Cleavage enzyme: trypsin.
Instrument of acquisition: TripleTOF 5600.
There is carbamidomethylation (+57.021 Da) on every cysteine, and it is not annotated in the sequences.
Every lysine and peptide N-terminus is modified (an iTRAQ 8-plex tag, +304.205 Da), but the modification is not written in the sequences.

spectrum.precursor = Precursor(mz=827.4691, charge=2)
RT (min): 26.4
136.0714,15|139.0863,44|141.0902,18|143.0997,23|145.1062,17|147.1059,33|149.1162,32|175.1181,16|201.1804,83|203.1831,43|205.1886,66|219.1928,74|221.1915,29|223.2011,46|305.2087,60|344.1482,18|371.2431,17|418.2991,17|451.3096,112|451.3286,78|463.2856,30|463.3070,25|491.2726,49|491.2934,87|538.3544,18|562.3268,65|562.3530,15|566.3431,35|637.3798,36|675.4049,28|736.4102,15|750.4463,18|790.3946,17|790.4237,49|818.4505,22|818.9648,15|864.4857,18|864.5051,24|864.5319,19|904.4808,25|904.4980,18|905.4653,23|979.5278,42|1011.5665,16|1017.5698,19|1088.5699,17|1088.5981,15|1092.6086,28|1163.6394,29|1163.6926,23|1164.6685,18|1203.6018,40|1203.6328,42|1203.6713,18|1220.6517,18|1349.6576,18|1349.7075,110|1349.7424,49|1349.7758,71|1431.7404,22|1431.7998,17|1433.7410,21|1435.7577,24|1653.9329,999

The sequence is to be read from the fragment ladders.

Precursor (2+) at m/z 827.4691: neutral mass 1652.924 Da.

In the y series, reading runs from the C-terminus and begins at water plus a proton (19.018):
y1 451.3096: +432.2918 = K(+304.21)
y2 566.3431: +115.0335 = D
y3 637.3798: +71.0367 = A
y5 864.5051: +227.1253 = a gap that fits A + R, or L/I + N, or Q + V (order open)
y6 979.5278: +115.0227 = D
y7 1092.6086: +113.0808 = L/I
y8 1163.6394: +71.0308 = A
Last y -> MH+ (whole peptide): 490.29 = W with the terminal +304.21

With a proton (1.007) as the starting point, the b ladder from the N-terminus reads:
b1 491.2934: +490.2861 = W with the terminal +304.21
b2 562.3268: +71.0334 = A
b3 675.4049: +113.0781 = L/I
b5 904.4808: +229.0759 = a gap that fits D + N (order open)
b6 1017.5698: +113.0890 = L/I
b7 1088.5981: +71.0283 = A
b8 1203.6328: +115.0347 = D
Delta (MH+ - H2O - last b): 432.29 = K(+304.21)

The complement of y 864.5051 lies 114.05 from b 904.4808: N

WALDNLADK matches; calculated mass 1652.935 Da. The steps do not tell L from I, so the letters chosen there are not shown by the ladders.

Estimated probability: 0.99
Explained peaks:
305.2087,cleaved tag
451.3096,y1
491.2934,b1
562.3268,b2
566.3431,y2
637.3798,y3
675.4049,b3
818.9648,parent-17^2
864.5051,y5
904.4808,b5
979.5278,y6
1017.5698,b6
1088.5981,b7
1092.6086,y7
1163.6394,y8
1203.6328,b8
1653.9329,parent